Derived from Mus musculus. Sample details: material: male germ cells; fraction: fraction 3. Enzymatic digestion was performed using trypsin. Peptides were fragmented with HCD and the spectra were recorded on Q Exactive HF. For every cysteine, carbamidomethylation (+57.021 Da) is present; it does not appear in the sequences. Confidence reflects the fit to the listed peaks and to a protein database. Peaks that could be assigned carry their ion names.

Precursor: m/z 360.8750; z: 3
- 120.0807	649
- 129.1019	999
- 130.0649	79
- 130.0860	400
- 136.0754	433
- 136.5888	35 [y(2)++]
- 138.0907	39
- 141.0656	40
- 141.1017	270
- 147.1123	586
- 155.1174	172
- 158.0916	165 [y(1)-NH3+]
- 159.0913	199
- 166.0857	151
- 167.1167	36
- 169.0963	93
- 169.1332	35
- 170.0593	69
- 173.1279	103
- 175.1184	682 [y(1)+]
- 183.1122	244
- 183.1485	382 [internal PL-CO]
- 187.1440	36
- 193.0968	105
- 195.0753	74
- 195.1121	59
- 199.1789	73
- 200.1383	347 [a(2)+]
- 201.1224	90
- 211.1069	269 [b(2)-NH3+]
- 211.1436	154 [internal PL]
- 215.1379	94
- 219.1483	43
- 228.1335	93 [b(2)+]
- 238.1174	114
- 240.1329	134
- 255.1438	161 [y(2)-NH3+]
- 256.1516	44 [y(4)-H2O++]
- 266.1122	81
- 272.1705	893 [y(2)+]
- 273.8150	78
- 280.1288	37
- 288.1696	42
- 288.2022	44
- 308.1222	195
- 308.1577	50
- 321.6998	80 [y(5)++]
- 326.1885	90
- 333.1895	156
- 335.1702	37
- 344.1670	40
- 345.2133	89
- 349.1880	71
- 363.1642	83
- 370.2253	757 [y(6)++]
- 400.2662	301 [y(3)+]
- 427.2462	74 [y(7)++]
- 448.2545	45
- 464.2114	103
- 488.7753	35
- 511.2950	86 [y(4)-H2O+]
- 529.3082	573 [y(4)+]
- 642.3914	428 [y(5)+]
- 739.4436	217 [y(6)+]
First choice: NLNPLEKPR, secure
Modified residues: none; Molecular formula: C47H81N15O14; Monoisotopic mass: 1079.6087 Da; Precursor error: -5.1 ppm; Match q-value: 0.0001; Source protein: Putative ATP-dependent RNA helicase TDRD12 (Tdrd12, Q9CWU0); Location: 217-225; Organism: Mus musculus; Measured neutral mass: 1079.603 Da